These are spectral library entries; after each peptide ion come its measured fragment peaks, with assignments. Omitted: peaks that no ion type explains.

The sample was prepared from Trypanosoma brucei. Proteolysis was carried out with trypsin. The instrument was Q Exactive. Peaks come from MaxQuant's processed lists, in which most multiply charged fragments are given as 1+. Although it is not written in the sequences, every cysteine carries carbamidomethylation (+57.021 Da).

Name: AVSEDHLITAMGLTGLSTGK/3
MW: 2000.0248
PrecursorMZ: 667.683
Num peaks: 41
102.055 13 immonium E
104.053 44 immonium M
110.072 14 immonium H
129.103 37 y1-H2O+
130.086 12 y1-NH3+
143.118 83 a2+
147.113 28 y1+
155.081 5 internal-TA-H2O
159.077 8 internal-TG
171.113 37 b2+
173.092 4 internal-TA
173.129 9 internal-LS-CO
186.124 4 y2-H2O+
187.108 8 y2-NH3+
197.129 9 internal-IT-H2O
201.123 12 internal-LS
204.135 17 y2+
215.139 18 internal-IT
305.182 32 y3+
392.214 42 y4+
469.168 8 internal-SEDH
474.742 5 b9-H2O++
505.297 8 y5+
562.320 69 y6+
639.272 16 b6+
645.355 7 y7-H2O+
663.368 100 y7+
724.362 7 a7+
752.355 35 b7+
776.444 17 y8+
815.461 17 y9-H2O+
833.474 93 y9+
865.443 26 b8+
948.473 37 b9-H2O+
964.513 24 y10+
966.496 29 b9+
1019.506 37 b10-H2O+
1037.531 23 b10+
1136.586 8 y12+
1225.587 38 b12+
1830.931 10 y18+
Probability correct: 0.99

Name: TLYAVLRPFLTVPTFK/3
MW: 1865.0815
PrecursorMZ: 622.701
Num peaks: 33
120.081 15 immonium F
129.103 20 y1-H2O+
130.087 6 y1-NH3+
136.076 26 immonium Y
143.118 6 internal-AV-CO
147.113 12 y1+
171.113 4 internal-AV
181.097 5 internal-PT-H2O
187.145 100 a2+
197.129 1 b2-H2O+
199.108 4 internal-PT
207.113 5 internal-YA-CO
215.140 28 b2+
235.108 6 internal-YA
276.171 3 y2-H2O+
294.182 16 y2+
328.167 4 internal-PTF-H2O
346.178 1 internal-PTF
378.205 3 b3+
395.228 2 y3+
474.272 7 y4-H2O+
492.283 39 y4+
591.350 2 y5+
692.394 1 y6+
817.495 3 b7+
817.975 2 y14-NH3++
1043.599 3 b9-H2O+
1061.608 5 b9+
1205.718 8 y10+
1318.790 8 y11+
1417.859 20 y12+
1488.898 30 y13+
1651.964 65 y14+
Probability correct: 0.99